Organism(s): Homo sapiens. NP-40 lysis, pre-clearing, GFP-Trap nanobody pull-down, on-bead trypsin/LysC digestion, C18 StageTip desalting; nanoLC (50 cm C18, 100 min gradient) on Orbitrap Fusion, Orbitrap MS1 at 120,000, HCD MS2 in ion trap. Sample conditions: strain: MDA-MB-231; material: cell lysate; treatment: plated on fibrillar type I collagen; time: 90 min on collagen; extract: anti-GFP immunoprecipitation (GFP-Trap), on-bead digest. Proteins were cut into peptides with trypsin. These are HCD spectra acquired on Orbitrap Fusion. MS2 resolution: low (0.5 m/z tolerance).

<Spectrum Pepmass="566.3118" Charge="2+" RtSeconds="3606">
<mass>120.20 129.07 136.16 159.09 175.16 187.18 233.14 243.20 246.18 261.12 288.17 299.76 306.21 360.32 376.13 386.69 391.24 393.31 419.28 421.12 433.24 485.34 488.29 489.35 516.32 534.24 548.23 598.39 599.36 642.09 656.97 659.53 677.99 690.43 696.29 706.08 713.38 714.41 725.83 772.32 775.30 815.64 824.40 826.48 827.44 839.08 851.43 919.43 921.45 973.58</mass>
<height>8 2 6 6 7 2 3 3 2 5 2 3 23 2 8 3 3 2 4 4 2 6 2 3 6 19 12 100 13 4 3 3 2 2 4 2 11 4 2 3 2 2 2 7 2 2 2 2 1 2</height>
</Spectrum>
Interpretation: LENKLIDMR
Estimated probability: 99%
Lower-ranked matches: -
Molecular formula: C48H86N14O15S | Theoretical neutral mass: 1130.6118 Da | Backbone bonds with an ion: 6 of 8 | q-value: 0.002 | Observed mass: 1130.609 Da | Order not shown by the fragments: L1-E2, N3-K4
Peak assignments: b5 598.39; y2 306.21; y4 534.24; b5 isotope 599.36; b7 826.48; y1 175.16; b4 485.34; y4-18 516.32; y3 421.12; b2 243.20; y2-18 288.17; b7 isotope 827.44